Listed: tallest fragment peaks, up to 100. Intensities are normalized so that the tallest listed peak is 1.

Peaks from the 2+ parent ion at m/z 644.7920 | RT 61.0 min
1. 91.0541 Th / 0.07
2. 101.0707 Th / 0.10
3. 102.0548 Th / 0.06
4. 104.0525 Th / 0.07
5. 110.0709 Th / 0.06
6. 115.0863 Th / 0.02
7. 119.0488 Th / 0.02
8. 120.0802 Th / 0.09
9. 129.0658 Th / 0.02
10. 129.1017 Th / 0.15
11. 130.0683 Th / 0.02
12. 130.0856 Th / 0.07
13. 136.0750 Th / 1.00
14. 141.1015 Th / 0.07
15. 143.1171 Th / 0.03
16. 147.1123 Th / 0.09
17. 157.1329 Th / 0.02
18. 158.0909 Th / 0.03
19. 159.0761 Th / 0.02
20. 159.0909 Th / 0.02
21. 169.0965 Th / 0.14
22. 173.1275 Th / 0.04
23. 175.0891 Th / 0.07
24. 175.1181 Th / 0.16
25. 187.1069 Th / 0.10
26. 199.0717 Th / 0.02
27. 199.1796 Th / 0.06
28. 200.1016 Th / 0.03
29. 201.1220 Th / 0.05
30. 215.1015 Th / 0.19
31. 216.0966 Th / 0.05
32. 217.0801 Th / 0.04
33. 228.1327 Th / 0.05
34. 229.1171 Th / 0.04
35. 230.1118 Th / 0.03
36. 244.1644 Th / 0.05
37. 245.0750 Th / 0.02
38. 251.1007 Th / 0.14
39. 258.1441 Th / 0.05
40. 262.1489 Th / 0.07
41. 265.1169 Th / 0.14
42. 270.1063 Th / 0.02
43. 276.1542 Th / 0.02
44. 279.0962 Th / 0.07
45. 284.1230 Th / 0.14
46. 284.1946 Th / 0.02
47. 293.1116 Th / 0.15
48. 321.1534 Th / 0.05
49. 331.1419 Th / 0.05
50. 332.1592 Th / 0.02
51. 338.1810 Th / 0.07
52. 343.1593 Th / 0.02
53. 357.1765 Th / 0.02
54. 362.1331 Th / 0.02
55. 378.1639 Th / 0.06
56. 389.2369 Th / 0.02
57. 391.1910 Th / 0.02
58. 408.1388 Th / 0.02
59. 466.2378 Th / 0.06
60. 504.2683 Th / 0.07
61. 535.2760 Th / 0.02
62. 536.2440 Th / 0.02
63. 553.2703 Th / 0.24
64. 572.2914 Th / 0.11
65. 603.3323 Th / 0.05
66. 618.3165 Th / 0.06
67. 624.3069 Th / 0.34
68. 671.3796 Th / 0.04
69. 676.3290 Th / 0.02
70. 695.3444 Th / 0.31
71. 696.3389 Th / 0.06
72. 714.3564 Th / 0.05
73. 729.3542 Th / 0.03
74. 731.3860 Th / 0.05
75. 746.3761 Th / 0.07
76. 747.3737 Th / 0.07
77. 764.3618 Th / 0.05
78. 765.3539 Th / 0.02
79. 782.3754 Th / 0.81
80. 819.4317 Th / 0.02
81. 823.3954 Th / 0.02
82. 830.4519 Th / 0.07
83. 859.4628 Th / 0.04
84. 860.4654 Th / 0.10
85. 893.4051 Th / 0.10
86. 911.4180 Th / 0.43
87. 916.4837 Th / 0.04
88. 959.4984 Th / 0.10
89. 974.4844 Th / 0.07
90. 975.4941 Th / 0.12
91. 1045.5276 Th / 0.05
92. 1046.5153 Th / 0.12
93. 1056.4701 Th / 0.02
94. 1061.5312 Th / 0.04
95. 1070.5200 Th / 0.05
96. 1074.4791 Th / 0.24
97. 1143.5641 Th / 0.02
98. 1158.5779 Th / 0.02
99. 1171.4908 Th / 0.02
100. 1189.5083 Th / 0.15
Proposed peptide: VDYESAASQYR
Confidence: 0.99
Modified residues: none
Chemical formula: C55H81N15O21
Calculated monoisotopic mass: 1287.5731 Da
Precursor error: -2.9 ppm
Matched intensity: 61%
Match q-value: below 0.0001
Species: Mytilus edulis
Observed mass: 1287.569 Da
Order taken from the database: none
Fragment assignments: 101.07 [immonium Q], 102.05 [immonium E], 136.08 [immonium Y], 158.09 [y1-NH3], 159.08 [internal-SA], 175.12 [y1], 187.11 [a2], 199.07 [internal-ES-H2O], 215.10 [b2], 216.10 [internal-SQ], 217.08 [internal-ES], 230.11 [internal-SAA], 251.10 [internal-DY-CO], 265.12 [internal-YE-CO], 279.10 [internal-DY], 293.11 [internal-YE], 321.15 [y2-NH3], 338.18 [y2], 378.16 [b3], 408.14 [internal-DYE], 466.24 [y3], 536.24 [y4-NH3], 553.27 [y4], 624.31 [y5], 695.34 [y6], 764.36 [y7-H2O], 765.35 [y7-NH3], 782.38 [y7], 893.41 [y8-H2O], 911.42 [y8], 1056.47 [y9-H2O], 1074.48 [y9], 1171.49 [y10-H2O], 1189.51 [y10]

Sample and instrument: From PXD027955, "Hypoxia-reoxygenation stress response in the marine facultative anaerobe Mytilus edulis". The sample was prepared from Mytilus edulis. Sample details: material: digestive gland mitochondria; extract: phosphoprotein enrichment; treatment: hypoxia-reoxygenation (10 min anoxia, 15 min reoxygenation). Digested with trypsin. The mass spectrometer used for acquisition was Q Exactive.